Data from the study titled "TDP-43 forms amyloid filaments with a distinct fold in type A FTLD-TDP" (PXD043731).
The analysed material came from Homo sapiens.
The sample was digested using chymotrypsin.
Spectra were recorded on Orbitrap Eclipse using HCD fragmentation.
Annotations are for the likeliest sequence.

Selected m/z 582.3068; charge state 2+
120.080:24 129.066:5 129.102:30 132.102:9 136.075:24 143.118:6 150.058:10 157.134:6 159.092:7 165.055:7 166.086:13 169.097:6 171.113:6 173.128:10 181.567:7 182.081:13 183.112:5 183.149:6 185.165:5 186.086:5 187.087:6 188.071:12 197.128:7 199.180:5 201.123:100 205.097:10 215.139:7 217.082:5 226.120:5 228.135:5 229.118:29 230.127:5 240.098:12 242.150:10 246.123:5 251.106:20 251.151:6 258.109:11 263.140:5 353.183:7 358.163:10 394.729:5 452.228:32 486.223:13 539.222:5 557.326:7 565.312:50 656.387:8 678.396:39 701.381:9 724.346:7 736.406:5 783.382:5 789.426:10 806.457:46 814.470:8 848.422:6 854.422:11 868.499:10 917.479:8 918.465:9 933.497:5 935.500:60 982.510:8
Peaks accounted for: 182.081 (y1+ +Y), 452.228 (y3+ +RN), 565.312 (y4+ +I), 678.396 (y5+ +I), 806.457 (y6+ +Q), 935.500 (y7+ +E), 229.118 (b2+ +DI), 358.163 (b3+ +E), 486.223 (b4+ +Q), 868.499 (b7+ +IIR), 789.426 (y6-NH3+), 917.479 (y7-H2O+), 918.465 (y7-NH3+), 201.123 (a2+), 240.098 (int EQ-H2O), 242.150 (int QI), 258.109 (int EQ), 136.075 (imm. Y)
ID: DIEQIIRNY
How sure: 99%
Mods: none | Error: +0.7 ppm | Share of listed intensity explained: 57% | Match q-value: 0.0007 | Neutral mass: 1162.599 Da | Cleavage: one end was not made by the enzyme